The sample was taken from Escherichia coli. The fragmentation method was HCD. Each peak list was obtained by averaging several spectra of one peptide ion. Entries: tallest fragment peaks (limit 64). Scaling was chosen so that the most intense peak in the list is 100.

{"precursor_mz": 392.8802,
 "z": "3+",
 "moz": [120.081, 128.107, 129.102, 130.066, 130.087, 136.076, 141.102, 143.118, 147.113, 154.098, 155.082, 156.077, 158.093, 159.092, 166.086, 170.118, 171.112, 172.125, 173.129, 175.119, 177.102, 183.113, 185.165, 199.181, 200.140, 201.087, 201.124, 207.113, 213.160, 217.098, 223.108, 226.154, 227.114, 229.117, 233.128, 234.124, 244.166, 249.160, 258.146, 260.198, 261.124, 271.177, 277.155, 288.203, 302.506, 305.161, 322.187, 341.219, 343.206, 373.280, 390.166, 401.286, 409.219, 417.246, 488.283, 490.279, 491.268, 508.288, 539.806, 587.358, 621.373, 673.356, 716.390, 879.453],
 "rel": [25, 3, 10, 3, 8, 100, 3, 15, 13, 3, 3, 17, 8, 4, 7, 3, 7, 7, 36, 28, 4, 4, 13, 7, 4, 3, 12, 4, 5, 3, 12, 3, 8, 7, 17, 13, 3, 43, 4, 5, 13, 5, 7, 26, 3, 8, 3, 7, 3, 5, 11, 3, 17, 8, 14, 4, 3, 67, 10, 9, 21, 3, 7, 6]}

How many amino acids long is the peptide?
Length: 10 residues.

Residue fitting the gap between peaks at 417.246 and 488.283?
The spacing comes out at 71.037. That corresponds to alanine (A), residue mass 71.037.

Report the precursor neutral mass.
The m/z less the proton mass (1.00728), all multiplied by 3, is 1175.619 Da.

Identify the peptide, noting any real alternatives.
TVPYEVAEIR (99%)

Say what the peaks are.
[(136.076, "immonium Y"), (158.093, "y1-NH3"), (173.129, "a2"), (175.119, "y1"), (183.113, "b2-H2O"), (201.124, "b2"), (271.177, "y2-NH3"), (288.203, "y2"), (390.166, "int PYE"), (417.246, "y3"), (488.283, "y4"), (716.390, "y6"), (879.453, "y7")]